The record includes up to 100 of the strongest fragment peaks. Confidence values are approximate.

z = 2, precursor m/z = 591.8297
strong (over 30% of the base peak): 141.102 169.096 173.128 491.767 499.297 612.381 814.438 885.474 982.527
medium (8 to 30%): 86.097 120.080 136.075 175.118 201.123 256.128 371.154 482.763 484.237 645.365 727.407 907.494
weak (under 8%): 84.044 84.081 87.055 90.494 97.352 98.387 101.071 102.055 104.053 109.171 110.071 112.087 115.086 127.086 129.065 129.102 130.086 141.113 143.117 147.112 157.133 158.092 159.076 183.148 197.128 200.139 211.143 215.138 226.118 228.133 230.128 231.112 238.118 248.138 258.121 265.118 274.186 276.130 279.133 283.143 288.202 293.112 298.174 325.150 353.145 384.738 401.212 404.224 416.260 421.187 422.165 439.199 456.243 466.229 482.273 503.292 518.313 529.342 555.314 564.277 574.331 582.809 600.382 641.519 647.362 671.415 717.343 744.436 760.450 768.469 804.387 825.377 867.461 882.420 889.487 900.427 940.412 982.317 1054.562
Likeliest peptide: SLPASDLPQVR (confidence 0.99)
PTMs: none | Intensity explained: 73% | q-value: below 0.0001 | Protein match: Unconventional myosin-Id (MYO1D, F1PRN2) | Taxon: Canis lupus | Precursor neutral mass: 1181.645 Da
Ions assigned:
y1 175.118
y2 274.186
y4 499.297
y5 612.381
y6 727.407
y7 814.438
y8 885.474
y9 982.527
y9^2 491.767
b2 201.123
b3 298.174
b5 456.243
y1-NH3 158.092
y4-NH3 482.273
y8-H2O 867.461
y9-H2O^2 482.763
a2 173.128
int. PA-CO 141.102
int. AS 159.076
int. PA 169.096
int. LP-CO 183.148
int. QV-CO 200.139
int. LP 211.143
int. PQ 226.118
int. QV 228.133
int. PAS-H2O 238.118
int. PAS 256.128
int. PASD 371.154
int. PASDL 484.237
imm Q-NH3 84.044
imm L/I 86.097
imm Q 101.071
imm R-NH3 112.087

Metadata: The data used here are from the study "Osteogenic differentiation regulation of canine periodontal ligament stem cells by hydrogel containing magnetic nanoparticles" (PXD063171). The sample was sourced from Canis lupus lupus. Experimental condition: material: periodontal ligament stem cells. The proteins underwent trypsin digestion. The data come from Q Exactive.